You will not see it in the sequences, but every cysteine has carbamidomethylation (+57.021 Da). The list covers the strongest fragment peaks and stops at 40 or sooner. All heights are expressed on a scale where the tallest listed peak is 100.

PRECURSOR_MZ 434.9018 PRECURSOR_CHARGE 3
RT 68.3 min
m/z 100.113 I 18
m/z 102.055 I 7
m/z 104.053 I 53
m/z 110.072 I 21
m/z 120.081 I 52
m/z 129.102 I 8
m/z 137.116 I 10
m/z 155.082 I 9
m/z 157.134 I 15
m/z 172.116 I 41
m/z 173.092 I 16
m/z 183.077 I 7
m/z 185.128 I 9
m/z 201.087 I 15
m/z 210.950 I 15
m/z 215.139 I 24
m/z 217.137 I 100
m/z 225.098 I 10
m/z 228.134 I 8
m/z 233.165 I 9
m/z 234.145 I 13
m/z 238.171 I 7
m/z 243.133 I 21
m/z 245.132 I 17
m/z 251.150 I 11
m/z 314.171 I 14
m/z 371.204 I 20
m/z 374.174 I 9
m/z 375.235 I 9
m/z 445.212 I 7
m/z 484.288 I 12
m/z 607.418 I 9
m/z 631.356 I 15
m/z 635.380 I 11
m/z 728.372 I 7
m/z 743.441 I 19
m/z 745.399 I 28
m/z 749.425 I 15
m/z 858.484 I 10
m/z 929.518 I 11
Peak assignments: 234.145 [y2 +SK] | 371.204 [y3 +H] | 484.288 [y4 +L] | 631.356 [y5 +F] | 745.399 [y6 +N] | 858.484 [y7 +L] | 929.518 [y8 +A] | 245.132 [b2 +ML] | 374.174 [b3 +E] | 445.212 [b4 +A] | 129.102 [y1-H2O] | 728.372 [y6-NH3] | 217.137 [a2] | 157.134 [AL-CO internal] | 173.092 [EA-CO internal] | 183.077 [EA-H2O internal] | 185.128 [AL internal] | 201.087 [EA internal] | 215.139 [LE-CO internal] | 225.098 [HS internal] | 228.134 [LN internal] | 243.133 [LE internal] | 251.150 [LH internal] | 314.171 [LEA internal] | 102.055 [E immonium] | 104.053 [M immonium] | 110.072 [H immonium] | 120.081 [F immonium]
Putative IDs:
#1 MLEALNFLHSK (high)
Calculated mass: 1301.6802 Da
Error: +2.6 ppm
Explained intensity: 76%
From protein: Serine/threonine-protein kinase 10 (STK10, O94804)

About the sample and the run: The sample was taken from Homo sapiens. Recorded for this sample: extract: whole proteome; method: triplex SILAC (light/medium/heavy), basic reversed-phase fractionation, Q Exactive; silac mix: light DMSO, medium lenalidomide 1 uM, heavy lenalidomide 10 uM; fraction: 06. Fragmentation was done with HCD.